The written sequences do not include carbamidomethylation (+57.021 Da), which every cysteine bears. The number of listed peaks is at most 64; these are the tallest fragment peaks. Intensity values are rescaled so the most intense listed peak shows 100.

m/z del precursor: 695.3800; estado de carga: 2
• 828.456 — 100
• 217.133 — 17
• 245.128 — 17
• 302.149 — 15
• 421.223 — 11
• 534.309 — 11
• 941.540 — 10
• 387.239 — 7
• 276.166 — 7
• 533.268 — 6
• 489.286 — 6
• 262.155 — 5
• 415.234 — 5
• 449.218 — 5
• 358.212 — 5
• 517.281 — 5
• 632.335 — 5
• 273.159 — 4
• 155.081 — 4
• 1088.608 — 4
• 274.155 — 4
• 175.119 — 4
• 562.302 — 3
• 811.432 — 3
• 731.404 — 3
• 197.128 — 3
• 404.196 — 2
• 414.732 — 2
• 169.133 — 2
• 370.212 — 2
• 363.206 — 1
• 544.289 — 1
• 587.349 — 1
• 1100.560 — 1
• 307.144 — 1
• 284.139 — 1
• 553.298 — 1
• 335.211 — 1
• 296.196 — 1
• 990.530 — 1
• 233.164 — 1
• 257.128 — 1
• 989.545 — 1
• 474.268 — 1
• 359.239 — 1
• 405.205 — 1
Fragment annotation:
175.119	y1
276.166	y2
405.205	y3
533.268	y5
632.335	y6
731.404	y7
828.456	y8
414.732	y8^2
941.540	y9
1088.608	y10
302.149	b3
449.218	b4
562.302	b5
811.432	y8-NH3
284.139	b3-H2O
544.289	b5-H2O
274.155	a3
421.223	a4
534.309	a5
155.081	internal GP
169.133	internal PV-CO
197.128	internal PV
217.133	internal PF-CO
245.128	internal PF
296.196	internal PVV
358.212	internal PFL
415.234	internal GPFL
553.298	internal PVVGAE
ID: FGPFLPVVGAETR [secure]
Calculated monoisotopic mass: 1388.7452 Da; Precursor error: +0.2 ppm; Intensity explained: 85%; Protein: NADH ubiquinone oxidoreductase, putative (SPO3772, Q5LLZ2); Protein positions: 171-183; Protein's organism: Ruegeria pomeroyi; Neutral mass: 1388.745 Da

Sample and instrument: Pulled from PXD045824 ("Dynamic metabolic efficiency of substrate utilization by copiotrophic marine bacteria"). The study covers Alteromonas macleodii and Ruegeria pomeroyi DSS-3. Experimental condition: strain: DSS-3; material: cells; medium: acetate. Enzyme: trypsin. Run on Orbitrap Fusion.